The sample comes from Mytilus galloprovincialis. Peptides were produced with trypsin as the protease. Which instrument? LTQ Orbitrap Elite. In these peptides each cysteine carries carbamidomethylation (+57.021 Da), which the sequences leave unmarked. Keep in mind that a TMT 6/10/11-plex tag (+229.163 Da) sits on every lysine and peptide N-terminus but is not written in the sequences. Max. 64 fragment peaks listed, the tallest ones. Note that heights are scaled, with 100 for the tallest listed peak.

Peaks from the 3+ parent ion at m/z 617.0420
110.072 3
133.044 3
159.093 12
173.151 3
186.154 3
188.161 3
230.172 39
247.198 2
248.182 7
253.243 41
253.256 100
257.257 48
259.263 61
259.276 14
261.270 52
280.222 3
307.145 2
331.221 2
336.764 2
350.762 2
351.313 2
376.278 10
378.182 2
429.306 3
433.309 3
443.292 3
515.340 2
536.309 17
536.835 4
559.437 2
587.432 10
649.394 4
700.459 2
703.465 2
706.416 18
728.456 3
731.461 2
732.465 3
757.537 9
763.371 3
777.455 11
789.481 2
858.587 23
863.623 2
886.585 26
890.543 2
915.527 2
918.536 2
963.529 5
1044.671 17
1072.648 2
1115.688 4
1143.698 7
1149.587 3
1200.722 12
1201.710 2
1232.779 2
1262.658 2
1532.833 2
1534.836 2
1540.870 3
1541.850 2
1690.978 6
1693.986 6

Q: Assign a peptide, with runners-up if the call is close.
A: KLGEWAGLCK
Posterior probability: 99%
Other possibilities: none in contention

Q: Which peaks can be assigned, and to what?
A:
- imm(C(cam)), 133.044
- imm(W), 159.093
- intact tag, 230.172
- b2^2, 350.762
- y1, 376.278
- y2, 536.309
- b5^2, 536.835
- a1, 559.437
- b1, 587.432
- y3, 649.394
- y4, 706.416
- b3, 757.537
- y5, 777.455
- a4, 858.587
- b4, 886.585
- y6, 963.529
- b6, 1143.698
- b7, 1200.722

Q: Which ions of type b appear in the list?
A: b1, b2, b3, b4, b5, b6 and b7.